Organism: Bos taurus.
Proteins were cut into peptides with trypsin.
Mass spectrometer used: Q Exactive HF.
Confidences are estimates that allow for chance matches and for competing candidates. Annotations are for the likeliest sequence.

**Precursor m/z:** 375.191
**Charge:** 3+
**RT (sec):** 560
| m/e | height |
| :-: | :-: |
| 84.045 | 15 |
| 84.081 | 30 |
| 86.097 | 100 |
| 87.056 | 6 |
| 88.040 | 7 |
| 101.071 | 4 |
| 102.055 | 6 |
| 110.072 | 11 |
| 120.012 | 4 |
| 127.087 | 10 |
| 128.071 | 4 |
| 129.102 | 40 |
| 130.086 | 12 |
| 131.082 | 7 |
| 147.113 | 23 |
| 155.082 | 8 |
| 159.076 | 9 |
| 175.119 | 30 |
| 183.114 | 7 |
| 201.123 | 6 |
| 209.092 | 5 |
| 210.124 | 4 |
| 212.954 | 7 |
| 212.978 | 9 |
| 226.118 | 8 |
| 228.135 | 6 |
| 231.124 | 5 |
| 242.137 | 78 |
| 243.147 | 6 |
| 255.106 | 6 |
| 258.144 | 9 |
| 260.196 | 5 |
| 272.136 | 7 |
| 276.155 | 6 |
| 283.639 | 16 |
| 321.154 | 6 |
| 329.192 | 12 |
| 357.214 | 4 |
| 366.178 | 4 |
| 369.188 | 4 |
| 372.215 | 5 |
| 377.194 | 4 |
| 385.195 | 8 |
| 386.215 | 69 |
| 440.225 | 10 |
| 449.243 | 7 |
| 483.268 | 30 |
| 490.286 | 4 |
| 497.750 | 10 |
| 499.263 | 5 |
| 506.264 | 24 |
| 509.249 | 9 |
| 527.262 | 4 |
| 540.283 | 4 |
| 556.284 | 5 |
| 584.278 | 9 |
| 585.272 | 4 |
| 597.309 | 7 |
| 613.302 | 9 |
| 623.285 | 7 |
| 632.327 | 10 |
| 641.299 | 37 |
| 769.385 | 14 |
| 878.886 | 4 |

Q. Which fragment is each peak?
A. 242.137 -> y(5)^2, 386.215 -> y(4), 641.299 -> b(7), 175.119 -> y(1), 483.268 -> y(5), 283.639 -> b(6)-H2O^2, 329.192 -> y(3), 440.225 -> b(4), 127.087 -> int. GP-CO, 509.249 -> b(5)-H2O, 613.302 -> a(7), 159.076 -> int. AS, 584.278 -> b(6), 155.082 -> int. GP, 272.136 -> b(2), 88.040 -> a(1), 597.309 -> y(7), 131.082 -> int. AS-CO, 623.285 -> b(7)-H2O, 321.154 -> b(7)^2, 255.106 -> b(2)-NH3, 499.263 -> a(5), 556.284 -> a(6), 369.188 -> b(3), 527.262 -> b(5), 540.283 -> y(6)

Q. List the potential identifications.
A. DRPASGGPGGPR (confident)

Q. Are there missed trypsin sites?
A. Count: 0.

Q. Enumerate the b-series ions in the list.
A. b2, b3, b4, b5, b6 and b7.

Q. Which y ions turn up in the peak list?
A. y1, y3, y4, y5, y6 and y7.